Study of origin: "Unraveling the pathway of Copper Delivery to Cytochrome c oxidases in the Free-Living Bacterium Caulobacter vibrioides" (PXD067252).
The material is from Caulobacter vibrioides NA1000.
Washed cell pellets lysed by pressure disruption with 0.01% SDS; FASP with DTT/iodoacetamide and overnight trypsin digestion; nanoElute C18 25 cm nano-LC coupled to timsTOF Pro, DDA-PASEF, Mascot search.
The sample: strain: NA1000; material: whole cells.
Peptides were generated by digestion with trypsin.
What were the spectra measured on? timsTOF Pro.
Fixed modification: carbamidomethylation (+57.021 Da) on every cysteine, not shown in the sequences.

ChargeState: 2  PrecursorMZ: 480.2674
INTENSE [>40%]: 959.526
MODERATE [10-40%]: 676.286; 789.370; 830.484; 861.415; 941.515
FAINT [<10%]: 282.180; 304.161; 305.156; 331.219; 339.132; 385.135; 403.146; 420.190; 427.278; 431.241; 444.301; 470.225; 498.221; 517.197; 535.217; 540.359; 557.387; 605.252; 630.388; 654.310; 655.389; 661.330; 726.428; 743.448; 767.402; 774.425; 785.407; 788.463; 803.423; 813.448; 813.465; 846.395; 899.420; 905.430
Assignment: ESADILRR
Confidence in the match: 99%
Not ruled out: none
Elemental formula: C39H70N14O14
Calculated mass: 958.5196 Da
Protein match: NADPH--hemoprotein reductase (CCNA_03159, A0A0H3CBK6)
Residues: 449-456
Protein's organism: Caulobacter vibrioides
Measured neutral mass: 958.520 Da
Residues the ladder does not order: A3-D4
Marked peaks:
331.219	y(2)
385.135	b(4)-H2O
403.146	b(4)
427.278	y(3)-NH3
444.301	y(3)
498.221	b(5)-H2O
540.359	y(4)-NH3
557.387	y(4)
655.389	y(5)-NH3
726.428	y(6)-NH3
743.448	y(6)
767.402	b(7)-H2O
785.407	b(7)
813.465	y(7)-NH3
830.484	y(7)
959.526	p